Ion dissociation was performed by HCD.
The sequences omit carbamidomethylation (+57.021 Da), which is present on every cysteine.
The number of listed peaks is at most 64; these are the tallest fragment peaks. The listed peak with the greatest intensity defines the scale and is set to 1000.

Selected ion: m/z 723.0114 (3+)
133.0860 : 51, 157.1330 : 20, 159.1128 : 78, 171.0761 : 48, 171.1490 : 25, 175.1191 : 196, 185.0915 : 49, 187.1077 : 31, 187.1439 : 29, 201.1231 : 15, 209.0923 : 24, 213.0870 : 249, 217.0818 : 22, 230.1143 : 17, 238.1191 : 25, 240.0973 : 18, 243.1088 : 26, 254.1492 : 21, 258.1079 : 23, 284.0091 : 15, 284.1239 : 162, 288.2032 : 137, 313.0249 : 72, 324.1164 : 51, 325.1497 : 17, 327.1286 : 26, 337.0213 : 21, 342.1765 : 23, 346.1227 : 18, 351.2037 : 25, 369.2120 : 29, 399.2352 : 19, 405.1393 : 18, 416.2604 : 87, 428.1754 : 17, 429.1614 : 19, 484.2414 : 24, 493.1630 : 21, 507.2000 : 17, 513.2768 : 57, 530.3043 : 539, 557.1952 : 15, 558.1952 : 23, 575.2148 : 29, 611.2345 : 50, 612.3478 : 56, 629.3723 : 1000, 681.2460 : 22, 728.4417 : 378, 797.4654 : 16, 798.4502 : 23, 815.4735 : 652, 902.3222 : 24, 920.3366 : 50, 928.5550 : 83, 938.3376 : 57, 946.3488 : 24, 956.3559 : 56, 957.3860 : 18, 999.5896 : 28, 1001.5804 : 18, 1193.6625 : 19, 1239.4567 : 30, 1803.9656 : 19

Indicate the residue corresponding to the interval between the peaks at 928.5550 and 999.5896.
With a residue mass of 71.0371, alanine (A) matches the gap of 71.0346.

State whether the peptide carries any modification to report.
Yes, it is modified: oxidation on M6.

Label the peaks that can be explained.
- y1, 175.12
- y2, 288.20
- y3, 416.26
- y4, 530.30
- y5, 629.37
- y6, 728.44
- y7, 815.47
- y8, 928.56
- y9, 999.59
- b6, 611.23
- b9, 956.36
- b12, 1239.46
- y3-NH3, 399.24
- y4-NH3, 513.28
- y5-NH3, 612.35
- y7-H2O, 797.47
- y7-NH3, 798.45
- y11-H2O, 1193.66
- b3-H2O, 258.11
- b9-H2O, 938.34
- int. SV-CO, 159.11
- int. PD-CO, 185.09
- int. SV, 187.11
- int. LS, 201.12
- int. PD, 213.09
- int. SE, 217.08
- int. NQ, 243.11
- int. PDA, 284.12
- int. VNQ, 342.18
- int. SEE, 346.12
- int. PDALS, 484.24
- int. M[+15.9949]SEE, 493.16

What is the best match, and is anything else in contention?
SSTSTM[+15.9949]SEEPDALSVVNQLR, probability 99%